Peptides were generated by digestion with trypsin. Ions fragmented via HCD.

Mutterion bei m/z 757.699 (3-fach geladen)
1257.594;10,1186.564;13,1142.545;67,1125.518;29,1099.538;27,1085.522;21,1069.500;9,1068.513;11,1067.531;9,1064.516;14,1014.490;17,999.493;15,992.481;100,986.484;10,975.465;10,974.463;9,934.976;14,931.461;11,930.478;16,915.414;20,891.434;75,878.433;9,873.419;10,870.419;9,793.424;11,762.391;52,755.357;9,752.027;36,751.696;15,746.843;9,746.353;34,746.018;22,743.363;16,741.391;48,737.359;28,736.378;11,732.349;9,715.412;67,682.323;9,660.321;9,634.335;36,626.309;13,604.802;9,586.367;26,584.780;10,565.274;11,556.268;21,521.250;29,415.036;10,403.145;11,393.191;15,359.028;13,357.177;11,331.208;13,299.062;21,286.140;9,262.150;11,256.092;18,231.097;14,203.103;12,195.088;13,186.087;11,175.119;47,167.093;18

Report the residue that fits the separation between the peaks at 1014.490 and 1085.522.
The spacing comes out at 71.032. That corresponds to alanine (A), residue mass 71.037.

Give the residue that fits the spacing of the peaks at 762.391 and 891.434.
It works out to 129.043, which fits glutamate (E) (residue mass 129.043).

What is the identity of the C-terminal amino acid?
R (arginine).

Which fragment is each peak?
y(1) +R at 175.119, y(2) +S at 262.150, y(3) +M at 393.191, y(4) +Q at 521.250, y(5) +L at 634.335, y(6) +Q at 762.391, y(7) +E at 891.434, y(8) +T at 992.481, y(9)(2+) +H at 565.274, y(10) +G at 1186.564, y(11) +A at 1257.594, y(13)(2+) +EV at 743.363, y(15)(2+) +NR at 878.433, y(16)(2+) +L at 934.976, y(17)(2+) +E at 999.493, b(3) +[Carbamyl]-TEE at 403.145, b(7) at 915.414, b(8) +V at 1014.490, b(9) +A at 1085.522, b(10) +G at 1142.545, b(13)(2+) +HTE at 755.357, y(7)-18 at 873.419, y(8)-18 at 974.463, y(8)-17 at 975.465, y(9)-18(2+) at 556.268, y(10)-18(2+) at 584.780, b(2)-18 at 256.092, b(10)-17 at 1125.518, b(12)-17(2+) at 682.323, b(13)-18(2+) at 746.353, b(13)-17(2+) at 746.843, a(8) at 986.484, precursor-18(3+) at 751.696, precursor-17(3+) at 752.027, int. GH-28 at 167.093, int. GH at 195.088, int. TE-28 at 203.103, int. TE at 231.097, int. ELN at 357.177

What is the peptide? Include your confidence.
[Carbamyl]-TEELNREVAGHTEQLQMSR (prob. 0.99)

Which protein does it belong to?
Keratin, type I cytoskeletal 19 (KRT19, P08727), residues 275 to 293.

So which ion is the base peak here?
The ion y(8) accounts for m/z 992.481: the last 8 residues (TEQLQMSR), charge 1+.

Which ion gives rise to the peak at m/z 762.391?
The identity of the m/z 762.391 peak is y(6): the last 6 residues (QLQMSR), charge 1+.